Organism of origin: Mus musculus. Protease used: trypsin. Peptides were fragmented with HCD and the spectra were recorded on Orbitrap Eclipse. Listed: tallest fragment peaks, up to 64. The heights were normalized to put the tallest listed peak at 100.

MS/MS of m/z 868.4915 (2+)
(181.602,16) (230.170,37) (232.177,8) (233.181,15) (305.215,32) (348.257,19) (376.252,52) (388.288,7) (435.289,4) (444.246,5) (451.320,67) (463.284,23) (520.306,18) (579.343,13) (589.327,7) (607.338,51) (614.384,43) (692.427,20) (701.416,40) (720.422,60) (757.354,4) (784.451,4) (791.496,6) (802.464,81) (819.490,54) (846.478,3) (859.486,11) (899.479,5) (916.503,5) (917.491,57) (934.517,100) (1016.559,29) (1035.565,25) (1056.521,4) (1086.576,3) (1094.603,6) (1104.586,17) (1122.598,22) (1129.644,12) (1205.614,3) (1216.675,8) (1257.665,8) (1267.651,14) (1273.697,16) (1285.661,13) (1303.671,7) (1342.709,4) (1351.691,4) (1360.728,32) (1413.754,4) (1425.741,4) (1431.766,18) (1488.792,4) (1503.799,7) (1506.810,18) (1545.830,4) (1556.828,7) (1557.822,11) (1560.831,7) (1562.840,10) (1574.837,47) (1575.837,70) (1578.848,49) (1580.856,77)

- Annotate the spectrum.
  intact tag: 305.215
a1: 348.257
b1: 376.252
a2: 435.289
y1: 451.320
b2: 463.284
b3: 520.306
a4: 579.343
b4-H2O: 589.327
b4: 607.338
y2: 614.384
a5: 692.427
y3: 701.416
b5: 720.422
y4-H2O: 784.451
a6: 791.496
y4: 802.464
b6: 819.490
prec-H2O 2+: 859.486
y5-H2O: 899.479
b7-H2O: 916.503
y5: 917.491
b7: 934.517
y6: 1016.559
b8: 1035.565
a9: 1094.603
b9-H2O: 1104.586
b9: 1122.598
y7: 1129.644
y8: 1216.675
a10: 1257.665
b10-H2O: 1267.651
y9: 1273.697
b10: 1285.661
y10-H2O: 1342.709
y10: 1360.728

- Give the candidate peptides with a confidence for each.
  [+304.2071]-ASGSLVDTSYK[+304.2071] - 0.99

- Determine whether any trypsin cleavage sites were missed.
  Count: 0.